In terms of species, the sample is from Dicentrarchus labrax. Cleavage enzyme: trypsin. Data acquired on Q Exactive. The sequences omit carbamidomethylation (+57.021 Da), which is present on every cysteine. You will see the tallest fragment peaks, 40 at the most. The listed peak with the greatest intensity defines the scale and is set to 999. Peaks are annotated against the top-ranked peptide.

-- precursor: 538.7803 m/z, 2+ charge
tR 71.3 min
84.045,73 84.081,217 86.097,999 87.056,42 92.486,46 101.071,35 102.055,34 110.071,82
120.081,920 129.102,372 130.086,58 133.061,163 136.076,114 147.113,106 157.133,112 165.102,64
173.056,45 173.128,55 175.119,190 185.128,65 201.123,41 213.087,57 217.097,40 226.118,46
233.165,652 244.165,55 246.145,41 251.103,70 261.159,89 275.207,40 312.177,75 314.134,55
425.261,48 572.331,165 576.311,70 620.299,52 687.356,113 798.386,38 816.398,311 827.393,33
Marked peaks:
- 86.097: imm(L/I)
- 120.081: imm(F)
- 233.165: a_2
- 816.398: y_6
- 175.119: y_1
- 572.331: y_4
- 687.356: y_5
- 261.159: b_2
- 110.071: imm(H)
- 312.177: y_2
- 84.045: imm(E-H2O)
- 425.261: y_3
- 798.386: y_6-H2O
- 102.055: imm(E)
Call: FIEDFIHR
Assignment confidence: high, 99%
Modifications: none; Mass error: +0.9 ppm; Cleavages seen: 6 of 7; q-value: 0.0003; Measured neutral mass: 1075.546 Da